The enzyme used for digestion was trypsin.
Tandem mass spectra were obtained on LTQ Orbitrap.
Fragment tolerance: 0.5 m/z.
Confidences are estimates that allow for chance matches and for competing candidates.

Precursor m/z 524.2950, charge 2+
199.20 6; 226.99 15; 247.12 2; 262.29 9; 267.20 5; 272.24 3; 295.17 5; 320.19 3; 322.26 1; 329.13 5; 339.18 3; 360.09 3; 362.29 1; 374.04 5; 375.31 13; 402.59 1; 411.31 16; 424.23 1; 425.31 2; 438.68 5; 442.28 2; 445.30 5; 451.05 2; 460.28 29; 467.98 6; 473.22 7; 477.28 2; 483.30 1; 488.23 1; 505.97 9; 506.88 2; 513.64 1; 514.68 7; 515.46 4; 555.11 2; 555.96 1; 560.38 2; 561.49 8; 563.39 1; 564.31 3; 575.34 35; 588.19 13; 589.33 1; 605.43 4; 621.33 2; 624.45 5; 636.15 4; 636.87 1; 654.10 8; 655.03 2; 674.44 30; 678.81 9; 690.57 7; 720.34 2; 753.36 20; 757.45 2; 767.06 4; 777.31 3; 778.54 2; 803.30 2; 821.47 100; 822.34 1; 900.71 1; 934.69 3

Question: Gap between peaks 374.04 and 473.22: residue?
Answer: Measured gap 99.18 versus residue mass 99.07: a match to valine (V).

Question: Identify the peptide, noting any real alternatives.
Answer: ILFVDPSTR (confidence 0.99)

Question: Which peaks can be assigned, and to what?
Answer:
821.47 y7+
575.34 y5+
674.44 y6+
460.28 y4+
411.31 y7++
226.99 b2+
588.19 b5+
473.22 b4+
199.20 a2+
374.04 b3+
445.30 a4+
822.34 y7+ M+1
589.33 b5+ M+1

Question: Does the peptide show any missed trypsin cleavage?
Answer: Missed cleavages: none.

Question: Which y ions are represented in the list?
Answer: y4, y5, y6 and y7.

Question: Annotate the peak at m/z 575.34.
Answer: Identity of m/z 575.34: y5+ - the last 5 residues (DPSTR), charge 1+.